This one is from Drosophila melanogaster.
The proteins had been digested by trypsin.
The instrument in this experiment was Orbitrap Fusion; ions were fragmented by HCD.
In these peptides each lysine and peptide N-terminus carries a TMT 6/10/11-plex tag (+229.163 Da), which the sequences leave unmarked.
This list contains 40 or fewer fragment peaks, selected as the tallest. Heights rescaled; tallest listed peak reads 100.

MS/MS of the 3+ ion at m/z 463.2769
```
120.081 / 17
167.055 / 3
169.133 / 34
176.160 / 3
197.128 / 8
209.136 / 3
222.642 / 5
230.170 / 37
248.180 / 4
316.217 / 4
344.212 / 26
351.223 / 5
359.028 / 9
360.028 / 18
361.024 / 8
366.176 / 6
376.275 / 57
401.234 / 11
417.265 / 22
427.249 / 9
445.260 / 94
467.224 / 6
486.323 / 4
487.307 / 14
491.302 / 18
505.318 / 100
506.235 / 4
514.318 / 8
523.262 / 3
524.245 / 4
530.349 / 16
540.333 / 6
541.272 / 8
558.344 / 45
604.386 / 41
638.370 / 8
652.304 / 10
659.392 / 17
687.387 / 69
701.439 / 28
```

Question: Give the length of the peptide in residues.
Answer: 8 residues.

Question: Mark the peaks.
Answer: y2 = 505.318, b2 = 445.260, b4 = 687.387, y1 = 376.275, b3 = 558.344, y3 = 604.386, cleaved tag = 230.170, internal PV-CO = 169.133, y4 = 701.439, b1 = 344.212, a2 = 417.265, a4 = 659.392, a3 = 530.349, y2-H2O = 487.307, b2-H2O = 427.249, internal PV = 197.128, b3-H2O = 540.333, y4++ = 351.223, a1 = 316.217

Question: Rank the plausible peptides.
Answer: NTLEPVEK 0.99

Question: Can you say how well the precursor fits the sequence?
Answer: The error is -2.6 ppm, given a calculated m/z of 463.2781.

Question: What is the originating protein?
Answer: Heat shock protein 68 (Hsp68, O97125), residues 310 to 317.